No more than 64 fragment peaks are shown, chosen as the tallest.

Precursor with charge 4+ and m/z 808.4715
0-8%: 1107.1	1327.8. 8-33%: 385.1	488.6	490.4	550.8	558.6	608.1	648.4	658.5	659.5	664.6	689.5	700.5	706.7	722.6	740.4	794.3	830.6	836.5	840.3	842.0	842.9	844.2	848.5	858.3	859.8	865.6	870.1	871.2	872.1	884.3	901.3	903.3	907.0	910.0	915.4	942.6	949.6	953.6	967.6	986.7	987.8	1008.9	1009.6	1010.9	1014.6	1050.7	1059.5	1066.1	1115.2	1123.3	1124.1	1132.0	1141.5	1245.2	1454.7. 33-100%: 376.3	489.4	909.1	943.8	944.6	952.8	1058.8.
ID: [+229.1629]-AVTFPLGNAQSSTTVTVLVEPTVSLIK[+229.1629] (confidence 90%)
Mods: a TMT 6/10/11-plex tag on the N-terminus and a TMT 6/10/11-plex tag on K27; Elemental formula: C141[13C]8H250N32[15N]2O44; Mass error: -0.3 ppm; Bond coverage: 10 of 26; Protein: Nectin-3 (NECTIN3, Q9NQS3); Neutral mass: 3229.857 Da; Order not shown by the fragments: A1-F4, P5-A9, Q10-S12, T13-V17, P21-V23, S24-L25
Ion assignments:
- y1, 376.3
- y2, 489.4
- y2 M+1, 490.4
- y9(2+), 608.1
- b4, 648.4
- y10(2+), 664.6
- y4, 689.5
- y15(2+), 915.4
- b17-H2O(2+), 943.8
- b17(2+), 952.8
- y7, 986.7
- y7 M+1, 987.8
- b19(2+), 1058.8
- y18(2+), 1066.1
- b20(2+), 1123.3
- y10, 1327.8

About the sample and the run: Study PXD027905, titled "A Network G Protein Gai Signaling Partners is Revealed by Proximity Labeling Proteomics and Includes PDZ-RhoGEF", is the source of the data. The material is from Homo sapiens. The protein sample was treated with trypsin for digestion. Spectra were acquired by CID fragmentation; the instrument was Orbitrap Fusion. MS2 resolution: low (0.5 m/z tolerance).